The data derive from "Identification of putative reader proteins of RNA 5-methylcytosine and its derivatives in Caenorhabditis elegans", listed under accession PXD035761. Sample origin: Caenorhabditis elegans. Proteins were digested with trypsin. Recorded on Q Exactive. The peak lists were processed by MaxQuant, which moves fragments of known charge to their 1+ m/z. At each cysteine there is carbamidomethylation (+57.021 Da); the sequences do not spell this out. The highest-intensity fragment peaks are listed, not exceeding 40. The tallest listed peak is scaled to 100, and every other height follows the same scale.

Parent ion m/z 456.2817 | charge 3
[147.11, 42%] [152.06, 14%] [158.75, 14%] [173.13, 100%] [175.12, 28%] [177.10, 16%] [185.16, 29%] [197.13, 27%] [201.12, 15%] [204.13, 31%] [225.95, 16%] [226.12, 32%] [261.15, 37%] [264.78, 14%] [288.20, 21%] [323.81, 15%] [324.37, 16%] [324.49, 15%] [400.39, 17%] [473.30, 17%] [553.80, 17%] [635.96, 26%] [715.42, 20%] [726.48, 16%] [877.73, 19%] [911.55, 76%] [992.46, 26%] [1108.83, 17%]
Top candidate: VLDKPVEILVGGK
Match confidence: 0.99
Mods: none
Molecular formula: C63H111N15O18
Backbone bonds with an ion: 6 of 12
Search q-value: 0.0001
Source protein: RNA helicase (ddx-46, Q965K2)
Measured neutral mass: 1365.823 Da
Residues the ladder does not order: V1-K4, P5-V6, E7-I8, L9-V10
Fragment matches: y(1) (147.11), a(2) (185.16), y(2) (204.13), y(3) (261.15), y(5) (473.30), y(7) (715.42), y(9) (911.55)